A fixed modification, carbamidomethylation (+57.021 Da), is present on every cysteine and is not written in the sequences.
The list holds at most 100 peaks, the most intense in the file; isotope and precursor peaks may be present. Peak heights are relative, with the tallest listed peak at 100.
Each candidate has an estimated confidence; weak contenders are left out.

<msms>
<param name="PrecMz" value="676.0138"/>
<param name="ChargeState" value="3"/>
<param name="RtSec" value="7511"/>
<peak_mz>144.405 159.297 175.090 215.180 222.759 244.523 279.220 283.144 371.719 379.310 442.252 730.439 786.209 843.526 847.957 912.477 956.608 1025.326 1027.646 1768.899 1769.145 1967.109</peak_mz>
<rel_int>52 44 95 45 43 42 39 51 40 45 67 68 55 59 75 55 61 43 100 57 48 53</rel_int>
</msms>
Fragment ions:
- 730.439: y6
- 843.526: y7
- 956.608: y8
- 1027.646: y9
- 847.957: y16 2+
- 912.477: y17 2+
- 175.090: a2
First choice: AMEGAGTDEHALIEILVTR (confidence 90%)
Chemical formula: C86H144N24O30S
Precursor error: -0.3 ppm
Explained intensity: 41%
Protein: Annexin (ANXA6, A0A671U9Z9)
Location: 444-462
Taxon: Sparus aurata
Measured neutral mass: 2025.020 Da
Residues the ladder does not order: A1-M2, G4-H10, E14-R19

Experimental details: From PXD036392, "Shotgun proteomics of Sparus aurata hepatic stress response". The sample was taken from Sparus aurata. Protease for the digest: trypsin. MS/MS acquired on Q Exactive.